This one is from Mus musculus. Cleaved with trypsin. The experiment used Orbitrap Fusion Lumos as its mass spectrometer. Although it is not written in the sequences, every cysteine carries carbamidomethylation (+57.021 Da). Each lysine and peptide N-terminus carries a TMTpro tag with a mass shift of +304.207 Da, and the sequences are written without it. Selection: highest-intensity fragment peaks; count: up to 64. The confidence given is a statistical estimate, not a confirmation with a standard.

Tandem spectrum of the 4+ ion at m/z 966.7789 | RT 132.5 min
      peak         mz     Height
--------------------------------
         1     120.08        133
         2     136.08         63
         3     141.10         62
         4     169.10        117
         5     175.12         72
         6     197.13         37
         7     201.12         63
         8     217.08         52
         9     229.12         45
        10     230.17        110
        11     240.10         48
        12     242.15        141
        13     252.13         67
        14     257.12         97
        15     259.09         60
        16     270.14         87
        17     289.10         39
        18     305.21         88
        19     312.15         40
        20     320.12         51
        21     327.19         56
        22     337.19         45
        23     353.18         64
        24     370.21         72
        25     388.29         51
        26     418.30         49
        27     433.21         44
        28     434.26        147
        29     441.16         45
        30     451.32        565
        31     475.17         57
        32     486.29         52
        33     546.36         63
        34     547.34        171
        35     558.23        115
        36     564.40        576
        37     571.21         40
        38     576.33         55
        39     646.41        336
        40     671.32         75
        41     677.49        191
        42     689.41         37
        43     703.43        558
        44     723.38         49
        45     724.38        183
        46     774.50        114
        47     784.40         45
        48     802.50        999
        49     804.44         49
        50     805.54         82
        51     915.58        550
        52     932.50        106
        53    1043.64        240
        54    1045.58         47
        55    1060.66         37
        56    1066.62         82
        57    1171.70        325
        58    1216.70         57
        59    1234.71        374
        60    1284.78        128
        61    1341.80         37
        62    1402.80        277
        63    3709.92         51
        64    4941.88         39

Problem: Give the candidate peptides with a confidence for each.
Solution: ELVGVLQQLGFDISEEEVTAPAPATCQILK
Reliability: 99%
Alternative assignments: none found

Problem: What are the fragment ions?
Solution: 451.32 is y(1); 564.40 is y(2); 677.49 is y(3); 805.54 is y(4); 1066.62 is y(6); 1234.71 is y(8); 1402.80 is y(10); 434.26 is b(1); 547.34 is b(2); 646.41 is b(3); 703.43 is b(4); 802.50 is b(5); 915.58 is b(6); 1043.64 is b(7); 1171.70 is b(8); 1284.78 is b(9); 1341.80 is b(10); 1216.70 is y(8)-H2O; 774.50 is a(5); 141.10 is internal AP-CO; 169.10 is internal AP; 201.12 is internal IS; 217.08 is internal SE; 229.12 is internal DI; 242.15 is internal LQ; 252.13 is internal TAP-H2O; 257.12 is internal QQ; 259.09 is internal EE; 270.14 is internal TAP; 289.10 is internal CQ; 320.12 is internal GFD; 337.19 is internal APAP; 370.21 is internal LQQ; 433.21 is internal LGFD; 475.17 is internal SEEE; 558.23 is internal PATCQ; 671.32 is internal PATCQI; 120.08 is imm. F; 305.21 is whole tag

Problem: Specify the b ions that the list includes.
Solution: b1, b2, b3, b4, b5, b6, b7, b8, b9 and b10.

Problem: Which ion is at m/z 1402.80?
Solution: That peak, m/z 1402.80, is y(10): the last 10 residues (PAPATCQILK), charge 1+.

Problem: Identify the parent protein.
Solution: Phospholysine phosphohistidine inorganic pyrophosphate phosphatase (Lhpp, Q9D7I5), residues 63 to 92.

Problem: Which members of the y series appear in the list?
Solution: y1, y2, y3, y4, y6, y8 and y10.